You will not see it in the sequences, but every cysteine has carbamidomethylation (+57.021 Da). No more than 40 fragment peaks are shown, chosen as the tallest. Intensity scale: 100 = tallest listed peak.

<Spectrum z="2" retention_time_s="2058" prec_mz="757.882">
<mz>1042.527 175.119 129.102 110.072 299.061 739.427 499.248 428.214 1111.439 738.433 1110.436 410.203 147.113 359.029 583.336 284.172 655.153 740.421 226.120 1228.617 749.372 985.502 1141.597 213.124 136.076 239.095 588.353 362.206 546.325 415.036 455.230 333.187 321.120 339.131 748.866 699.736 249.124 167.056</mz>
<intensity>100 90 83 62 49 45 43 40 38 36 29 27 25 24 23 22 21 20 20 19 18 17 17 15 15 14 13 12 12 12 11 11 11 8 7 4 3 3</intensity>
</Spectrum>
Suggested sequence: QGTSVGSSEVHLSAR
Match confidence: firm
Competing matches: none
Mods: none
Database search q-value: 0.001
Residues the ladder does not order: Q1-T3, S7-V10, H11-L12, S13-A14
Annotated peaks:
y1 175.119
y3 333.187
y5 583.336
y9 985.502
y10 1042.527
y11 1141.597
y12 1228.617
b5-18 455.230
p-18^2 748.866
p-17^2 749.372
immonium H 110.072

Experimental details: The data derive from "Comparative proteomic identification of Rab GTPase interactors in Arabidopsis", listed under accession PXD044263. Source species: Arabidopsis thaliana. Conditions of this sample: strain: Col-0; material: roots; treatment: naphthyl acetic acid; dose: 5 µM; time: 3 days after treatment (17 days growth); medium: 0.3x Murashige and Skoog, 1% sucrose, liquid; extract: anti-GFP co-immunoprecipitation of crosslinked microsomes. The protease here was trypsin. The experiment used Q Exactive as its mass spectrometer.